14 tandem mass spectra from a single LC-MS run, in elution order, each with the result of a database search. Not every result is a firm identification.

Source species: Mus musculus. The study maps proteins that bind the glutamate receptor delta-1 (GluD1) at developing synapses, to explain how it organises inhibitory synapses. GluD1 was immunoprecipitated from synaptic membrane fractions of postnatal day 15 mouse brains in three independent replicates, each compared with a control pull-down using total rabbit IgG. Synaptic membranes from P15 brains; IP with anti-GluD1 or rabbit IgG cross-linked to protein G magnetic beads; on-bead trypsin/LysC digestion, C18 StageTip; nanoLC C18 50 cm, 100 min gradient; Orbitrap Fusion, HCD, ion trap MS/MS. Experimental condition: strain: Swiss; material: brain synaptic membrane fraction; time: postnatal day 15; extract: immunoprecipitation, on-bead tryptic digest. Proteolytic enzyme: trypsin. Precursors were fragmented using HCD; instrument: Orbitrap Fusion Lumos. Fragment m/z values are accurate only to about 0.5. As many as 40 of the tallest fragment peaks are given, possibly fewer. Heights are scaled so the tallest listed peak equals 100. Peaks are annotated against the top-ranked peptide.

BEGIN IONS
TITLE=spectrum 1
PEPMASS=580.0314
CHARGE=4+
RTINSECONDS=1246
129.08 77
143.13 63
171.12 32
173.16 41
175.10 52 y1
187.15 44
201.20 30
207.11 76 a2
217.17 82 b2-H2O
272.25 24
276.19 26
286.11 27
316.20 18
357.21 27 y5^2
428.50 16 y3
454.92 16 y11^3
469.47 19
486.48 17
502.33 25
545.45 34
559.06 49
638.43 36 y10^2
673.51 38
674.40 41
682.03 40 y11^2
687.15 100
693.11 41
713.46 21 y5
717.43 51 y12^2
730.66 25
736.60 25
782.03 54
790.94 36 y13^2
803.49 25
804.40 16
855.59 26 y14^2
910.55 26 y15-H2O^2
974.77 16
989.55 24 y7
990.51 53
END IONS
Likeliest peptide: SFDEKEFASGQTFEERPRR selected as M+1
How sure: 99%

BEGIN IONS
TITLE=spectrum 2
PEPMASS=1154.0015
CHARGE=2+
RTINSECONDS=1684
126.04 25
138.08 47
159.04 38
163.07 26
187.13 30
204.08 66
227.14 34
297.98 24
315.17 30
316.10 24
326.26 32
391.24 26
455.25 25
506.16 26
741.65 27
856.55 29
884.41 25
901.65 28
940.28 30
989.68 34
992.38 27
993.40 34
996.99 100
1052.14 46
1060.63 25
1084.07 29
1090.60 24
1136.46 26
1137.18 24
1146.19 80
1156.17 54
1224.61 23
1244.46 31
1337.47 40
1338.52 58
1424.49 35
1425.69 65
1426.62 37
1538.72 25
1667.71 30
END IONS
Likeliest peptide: not identified

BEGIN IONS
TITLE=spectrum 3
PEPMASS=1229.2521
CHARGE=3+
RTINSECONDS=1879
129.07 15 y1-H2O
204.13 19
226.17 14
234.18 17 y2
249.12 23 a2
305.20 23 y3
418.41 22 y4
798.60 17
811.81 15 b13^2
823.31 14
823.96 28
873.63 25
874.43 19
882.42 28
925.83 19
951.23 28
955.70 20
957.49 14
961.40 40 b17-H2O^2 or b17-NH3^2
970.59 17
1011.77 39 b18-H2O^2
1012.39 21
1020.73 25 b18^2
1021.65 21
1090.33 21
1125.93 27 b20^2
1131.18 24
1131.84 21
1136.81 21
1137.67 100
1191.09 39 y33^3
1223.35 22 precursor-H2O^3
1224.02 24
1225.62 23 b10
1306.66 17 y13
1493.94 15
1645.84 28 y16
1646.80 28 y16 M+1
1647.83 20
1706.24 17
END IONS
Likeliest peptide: LYPQAQHSHYPHYSASATPNQSGGTSEIQELASK selected as M+1
How sure: 90%

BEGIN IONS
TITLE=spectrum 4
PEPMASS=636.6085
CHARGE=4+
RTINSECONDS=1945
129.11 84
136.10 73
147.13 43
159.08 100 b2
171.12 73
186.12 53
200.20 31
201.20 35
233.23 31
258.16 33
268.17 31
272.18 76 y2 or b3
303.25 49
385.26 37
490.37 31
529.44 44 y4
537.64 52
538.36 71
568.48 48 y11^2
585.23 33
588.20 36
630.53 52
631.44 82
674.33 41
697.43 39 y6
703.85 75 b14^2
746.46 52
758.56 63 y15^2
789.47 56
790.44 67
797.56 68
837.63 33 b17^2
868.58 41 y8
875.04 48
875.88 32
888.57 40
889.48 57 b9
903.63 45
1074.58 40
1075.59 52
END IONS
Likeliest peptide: TGLQHLAPAHPLGLPVANGPAKEPR selected as M+2
How sure: 99%

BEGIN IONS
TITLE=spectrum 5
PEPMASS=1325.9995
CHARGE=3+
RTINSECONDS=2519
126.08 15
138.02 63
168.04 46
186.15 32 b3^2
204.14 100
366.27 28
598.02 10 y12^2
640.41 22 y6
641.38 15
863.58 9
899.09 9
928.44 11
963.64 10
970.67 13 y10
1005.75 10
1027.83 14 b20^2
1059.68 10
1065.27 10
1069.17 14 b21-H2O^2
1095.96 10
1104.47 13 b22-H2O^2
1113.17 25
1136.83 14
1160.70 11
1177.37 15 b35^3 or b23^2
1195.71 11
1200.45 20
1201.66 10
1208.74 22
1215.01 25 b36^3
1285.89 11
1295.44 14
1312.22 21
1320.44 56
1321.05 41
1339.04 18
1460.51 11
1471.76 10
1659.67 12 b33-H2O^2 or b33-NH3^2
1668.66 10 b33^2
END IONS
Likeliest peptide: LTRQPTAEGSGSDTHSVESLTAQNLSLHSGTATPPLTGR selected as M+1
How sure: 30%

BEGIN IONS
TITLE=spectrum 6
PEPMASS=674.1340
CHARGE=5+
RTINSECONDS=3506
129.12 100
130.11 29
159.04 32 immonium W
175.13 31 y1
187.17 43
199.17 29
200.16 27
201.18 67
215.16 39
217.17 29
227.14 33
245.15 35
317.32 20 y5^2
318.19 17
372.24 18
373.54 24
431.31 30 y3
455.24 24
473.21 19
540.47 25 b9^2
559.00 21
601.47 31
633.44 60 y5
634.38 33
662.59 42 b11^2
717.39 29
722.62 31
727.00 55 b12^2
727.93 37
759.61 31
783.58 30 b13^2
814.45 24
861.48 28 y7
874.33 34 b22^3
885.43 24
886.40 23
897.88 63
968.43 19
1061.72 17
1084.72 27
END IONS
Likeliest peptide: DRWINAGHEEDELKPFVEPELDISDQKR selected as M+1
How sure: 85%

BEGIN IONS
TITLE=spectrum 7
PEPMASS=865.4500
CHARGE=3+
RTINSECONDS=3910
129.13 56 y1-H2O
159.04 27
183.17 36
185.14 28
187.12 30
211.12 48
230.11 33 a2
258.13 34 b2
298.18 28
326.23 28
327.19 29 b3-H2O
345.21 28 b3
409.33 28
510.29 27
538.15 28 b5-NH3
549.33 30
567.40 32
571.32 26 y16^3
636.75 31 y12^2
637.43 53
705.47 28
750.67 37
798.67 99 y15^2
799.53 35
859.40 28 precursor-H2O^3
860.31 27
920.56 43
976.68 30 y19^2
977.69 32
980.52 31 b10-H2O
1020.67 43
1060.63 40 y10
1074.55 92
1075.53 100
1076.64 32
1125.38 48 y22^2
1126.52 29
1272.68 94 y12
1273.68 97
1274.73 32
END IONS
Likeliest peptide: QESPLSLGADPLLPDGVQRPMASSK selected as M+1
How sure: 90%

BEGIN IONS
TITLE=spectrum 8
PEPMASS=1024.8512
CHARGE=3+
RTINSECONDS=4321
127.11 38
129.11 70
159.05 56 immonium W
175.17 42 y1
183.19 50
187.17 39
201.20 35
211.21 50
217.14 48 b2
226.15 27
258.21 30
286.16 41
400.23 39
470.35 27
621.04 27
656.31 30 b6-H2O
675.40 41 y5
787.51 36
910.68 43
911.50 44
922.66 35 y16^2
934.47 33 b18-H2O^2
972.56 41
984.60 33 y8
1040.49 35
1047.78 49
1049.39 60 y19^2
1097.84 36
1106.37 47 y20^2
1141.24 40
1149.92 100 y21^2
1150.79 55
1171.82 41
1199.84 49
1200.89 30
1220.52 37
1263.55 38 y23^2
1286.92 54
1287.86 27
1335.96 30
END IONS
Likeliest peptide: TDLSEQVSNGPVESVTLENSPLVWKEGR selected as M+2
How sure: 55%
Other candidates: TDLSEQVSN(+0.98)GPVESVTLENSPLVWKEGR selected as M+1 [25%]; TDLSEQVSNGPVESVTLEN(+0.98)SPLVWKEGR selected as M+1 [10%]
A deamidated peptide is hard to tell from a heavier isotope of the unmodified one.

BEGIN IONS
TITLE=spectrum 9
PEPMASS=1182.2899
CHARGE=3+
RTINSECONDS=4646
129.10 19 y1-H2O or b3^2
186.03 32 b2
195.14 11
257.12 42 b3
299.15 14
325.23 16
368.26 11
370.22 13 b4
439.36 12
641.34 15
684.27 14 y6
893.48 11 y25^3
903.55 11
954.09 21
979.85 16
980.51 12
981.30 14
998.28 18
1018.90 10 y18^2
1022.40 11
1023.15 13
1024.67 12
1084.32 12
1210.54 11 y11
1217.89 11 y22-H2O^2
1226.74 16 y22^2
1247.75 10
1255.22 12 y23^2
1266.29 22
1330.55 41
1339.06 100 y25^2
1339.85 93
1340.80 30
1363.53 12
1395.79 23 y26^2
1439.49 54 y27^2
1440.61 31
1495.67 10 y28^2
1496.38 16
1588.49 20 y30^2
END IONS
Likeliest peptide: ANAIGQISLPAGSQAEINQGLWN(+0.98)SGPREPEIVVK
How sure: 30%
Other candidates: ANAIGQISLPAGSQAEIN(+0.98)QGLWNSGPREPEIVVK [25%]; ANAIGQISLPAGSQAEINQ(+0.98)GLWNSGPREPEIVVK [15%]; ANAIGQISLPAGSQ(+0.98)AEINQGLWNSGPREPEIVVK [10%]
The site of the modification is ambiguous.

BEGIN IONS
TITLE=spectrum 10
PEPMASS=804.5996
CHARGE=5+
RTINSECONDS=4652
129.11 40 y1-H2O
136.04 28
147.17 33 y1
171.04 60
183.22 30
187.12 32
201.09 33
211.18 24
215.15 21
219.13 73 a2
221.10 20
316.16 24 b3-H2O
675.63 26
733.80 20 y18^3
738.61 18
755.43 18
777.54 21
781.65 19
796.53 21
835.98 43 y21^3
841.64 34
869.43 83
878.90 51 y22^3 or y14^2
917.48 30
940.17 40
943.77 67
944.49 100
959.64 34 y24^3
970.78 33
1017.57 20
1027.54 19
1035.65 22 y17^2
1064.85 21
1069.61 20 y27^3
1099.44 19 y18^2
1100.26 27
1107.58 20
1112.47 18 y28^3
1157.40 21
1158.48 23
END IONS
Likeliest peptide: DMSLVHQQMAELEGHLQSVQKERDEMEIHLQSLK selected as M+2
How sure: 85%

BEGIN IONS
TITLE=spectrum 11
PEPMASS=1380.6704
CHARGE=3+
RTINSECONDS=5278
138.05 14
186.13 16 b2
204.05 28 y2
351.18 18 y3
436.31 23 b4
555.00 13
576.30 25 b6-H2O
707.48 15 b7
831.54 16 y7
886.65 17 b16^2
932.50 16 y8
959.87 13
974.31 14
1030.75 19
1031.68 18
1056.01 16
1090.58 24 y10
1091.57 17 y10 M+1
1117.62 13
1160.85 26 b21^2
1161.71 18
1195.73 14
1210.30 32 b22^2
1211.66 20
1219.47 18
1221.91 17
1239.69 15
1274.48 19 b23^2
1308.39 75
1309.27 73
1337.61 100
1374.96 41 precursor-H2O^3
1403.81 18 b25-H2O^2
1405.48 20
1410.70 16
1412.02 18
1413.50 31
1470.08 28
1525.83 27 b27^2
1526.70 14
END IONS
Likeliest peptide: KGHITGLTGVMEFREDSSN(+0.98)PYVQFEILGTTYSETFGK
How sure: 35%
Other candidates: KGHITGLTGVMEFREDSSNPYVQ(+0.98)FEILGTTYSETFGK [25%]; KGHITGLTGVMEFREDSSNPYVQFEILGTTYSETFGK selected as M+1 [15%]

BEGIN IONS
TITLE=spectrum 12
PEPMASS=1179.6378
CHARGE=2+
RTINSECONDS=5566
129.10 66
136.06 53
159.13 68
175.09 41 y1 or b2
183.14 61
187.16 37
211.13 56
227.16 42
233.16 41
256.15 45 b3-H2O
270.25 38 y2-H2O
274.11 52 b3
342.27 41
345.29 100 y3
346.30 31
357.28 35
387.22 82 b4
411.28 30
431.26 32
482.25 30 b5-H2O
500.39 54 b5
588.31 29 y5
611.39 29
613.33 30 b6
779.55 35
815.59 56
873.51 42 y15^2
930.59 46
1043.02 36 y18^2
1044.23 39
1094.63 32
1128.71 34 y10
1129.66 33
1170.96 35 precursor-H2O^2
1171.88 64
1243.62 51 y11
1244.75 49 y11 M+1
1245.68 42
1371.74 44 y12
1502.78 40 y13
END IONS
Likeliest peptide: SSVLLLDQMKDSLINLQN(+0.98)GIR
How sure: 95%

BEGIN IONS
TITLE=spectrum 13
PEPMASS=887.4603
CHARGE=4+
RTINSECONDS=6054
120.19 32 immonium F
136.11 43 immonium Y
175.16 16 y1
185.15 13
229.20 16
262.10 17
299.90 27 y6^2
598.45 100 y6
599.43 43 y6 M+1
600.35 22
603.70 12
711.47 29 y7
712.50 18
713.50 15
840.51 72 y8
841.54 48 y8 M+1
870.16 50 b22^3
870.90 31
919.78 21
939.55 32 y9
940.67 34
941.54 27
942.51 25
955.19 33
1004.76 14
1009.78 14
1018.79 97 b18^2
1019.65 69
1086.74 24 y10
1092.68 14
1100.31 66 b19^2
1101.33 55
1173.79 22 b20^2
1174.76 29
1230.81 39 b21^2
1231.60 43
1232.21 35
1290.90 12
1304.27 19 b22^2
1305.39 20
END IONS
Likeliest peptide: RFQPALLDLSTVEDHNAQYFNFVELPAAALR selected as M+1
How sure: 80%
Other candidates: RFQPALLDLSTVEDHN(+0.98)AQYFNFVELPAAALR [5%]
A deamidated peptide is hard to tell from a heavier isotope of the unmodified one.

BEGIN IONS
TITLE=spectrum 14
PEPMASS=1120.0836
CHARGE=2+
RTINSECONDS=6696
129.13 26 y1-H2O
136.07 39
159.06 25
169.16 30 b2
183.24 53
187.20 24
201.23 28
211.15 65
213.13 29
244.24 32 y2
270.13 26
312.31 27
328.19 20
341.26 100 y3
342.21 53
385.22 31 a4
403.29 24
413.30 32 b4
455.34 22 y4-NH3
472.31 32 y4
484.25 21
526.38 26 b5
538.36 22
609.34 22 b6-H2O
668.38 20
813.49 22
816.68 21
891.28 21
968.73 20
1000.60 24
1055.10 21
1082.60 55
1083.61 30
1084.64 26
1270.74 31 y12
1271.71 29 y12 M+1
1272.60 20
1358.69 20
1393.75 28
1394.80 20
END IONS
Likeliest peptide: APDELTLEVGDIVSVIDMPPK selected as M+1
How sure: 90%